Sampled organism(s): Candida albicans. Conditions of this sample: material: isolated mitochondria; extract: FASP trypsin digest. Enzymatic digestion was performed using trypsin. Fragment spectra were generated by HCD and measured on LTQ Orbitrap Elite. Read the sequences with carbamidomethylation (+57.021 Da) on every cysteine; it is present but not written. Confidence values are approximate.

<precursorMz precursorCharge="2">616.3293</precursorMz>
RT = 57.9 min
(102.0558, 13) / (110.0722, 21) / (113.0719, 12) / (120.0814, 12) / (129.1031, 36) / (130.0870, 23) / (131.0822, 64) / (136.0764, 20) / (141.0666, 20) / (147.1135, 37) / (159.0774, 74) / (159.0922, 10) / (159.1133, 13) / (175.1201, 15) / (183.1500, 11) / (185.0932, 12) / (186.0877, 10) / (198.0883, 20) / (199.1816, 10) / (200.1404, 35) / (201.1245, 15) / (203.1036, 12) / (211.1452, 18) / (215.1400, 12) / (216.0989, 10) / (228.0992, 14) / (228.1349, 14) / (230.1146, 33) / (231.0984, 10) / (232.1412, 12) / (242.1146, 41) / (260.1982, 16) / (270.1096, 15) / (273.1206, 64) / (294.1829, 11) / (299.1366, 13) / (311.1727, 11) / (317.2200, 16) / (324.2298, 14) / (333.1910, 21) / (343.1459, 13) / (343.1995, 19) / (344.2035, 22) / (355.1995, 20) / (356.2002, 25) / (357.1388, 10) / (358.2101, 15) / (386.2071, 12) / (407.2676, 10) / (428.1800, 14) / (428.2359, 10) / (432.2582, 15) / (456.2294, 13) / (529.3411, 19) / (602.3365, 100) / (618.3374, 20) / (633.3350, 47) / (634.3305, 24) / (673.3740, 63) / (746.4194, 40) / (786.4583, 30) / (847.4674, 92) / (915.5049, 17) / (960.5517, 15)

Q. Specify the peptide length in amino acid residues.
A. It contains 13 residues.

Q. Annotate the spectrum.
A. y1 at 147.1135; y2 at 260.1982; y3 at 317.2200; y6 at 602.3365; y7 at 673.3740; y8 at 786.4583; y9 at 915.5049; b2 at 159.0774; b3 at 216.0989; y1-H2O at 129.1031; y1-NH3 at 130.0870; b2-H2O at 141.0666; b3-H2O at 198.0883; b4-H2O at 299.1366; b5-H2O at 428.1800; a2 at 131.0822; internal PGMG at 343.1459; internal PGMGI at 456.2294; imm(E) at 102.0558

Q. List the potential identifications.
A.
- ASGTEIAPGMGIK [90%]
Looks chimeric with: SANITISNSIGR [z=2] - y1 at 175.1201; y2 at 232.1412; b3 at 273.1206; b4 at 386.2071; y4 at 432.2582; y6 at 633.3350; y7 at 746.4194; y8 at 847.4674; y9 at 960.5517